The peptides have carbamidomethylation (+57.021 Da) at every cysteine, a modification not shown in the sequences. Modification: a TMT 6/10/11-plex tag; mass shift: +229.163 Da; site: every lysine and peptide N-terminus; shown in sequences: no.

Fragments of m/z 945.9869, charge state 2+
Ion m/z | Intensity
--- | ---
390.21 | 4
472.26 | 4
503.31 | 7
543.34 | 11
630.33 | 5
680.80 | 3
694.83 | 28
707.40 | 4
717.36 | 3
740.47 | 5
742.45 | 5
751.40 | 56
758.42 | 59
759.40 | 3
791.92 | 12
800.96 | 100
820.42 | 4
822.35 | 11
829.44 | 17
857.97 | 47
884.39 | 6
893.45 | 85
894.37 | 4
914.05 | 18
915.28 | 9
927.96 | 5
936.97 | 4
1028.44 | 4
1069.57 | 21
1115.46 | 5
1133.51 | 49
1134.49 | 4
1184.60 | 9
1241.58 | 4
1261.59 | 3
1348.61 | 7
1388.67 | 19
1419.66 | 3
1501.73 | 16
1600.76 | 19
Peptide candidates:
1. ELASQPDVDGFLVGGAS: 99%
Modified residues: only the fixed ones | Formula: C80[13C]4H132N19[15N]O29 | Theoretical neutral mass: 1889.9574 Da | Matched intensity: 40% | Bond coverage: 10 of 16 | Protein's organism: Homo sapiens | Measured neutral mass: 1889.959 Da | Cleavage: one end was not made by the enzyme | Residues whose order the peaks leave open: E1-L2, P6-V8, G14-S17
What each peak is: 390.21 [y5] | 503.31 [y6] | 707.40 [y8] | 822.35 [y9] | 1133.51 [y12] | 1261.59 [y13] | 1348.61 [y14] | 1419.66 [y15] | 472.26 [b2] | 543.34 [b3] | 630.33 [b4] | 758.42 [b5] | 1069.57 [b8] | 1184.60 [b9] | 1241.58 [b10] | 1388.67 [b11] | 1501.73 [b12] | 1600.76 [b13] | 1115.46 [y12-H2O] | 740.47 [b5-H2O] | 936.97 [parent-H2O²⁺] | 759.40 [b5 13C] | 1134.49 [y12 13C]

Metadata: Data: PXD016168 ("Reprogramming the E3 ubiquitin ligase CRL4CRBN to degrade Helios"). The sample analysed here came from Homo sapiens. Sample conditions: run type: fraction series; strain: Jurkat; material: cells; health: T-cell acute lymphoblastic leukemia cell line; time: 4 hours; tmt channels: vehicle (DMSO) x3, ALV1 1 µM, ALV2 1 µM; fraction: 5. Digestion was done with trypsin. Precursors were fragmented using CID; instrument: Orbitrap Fusion Lumos. Fragment masses are of low resolution, good to about 0.5 m/z.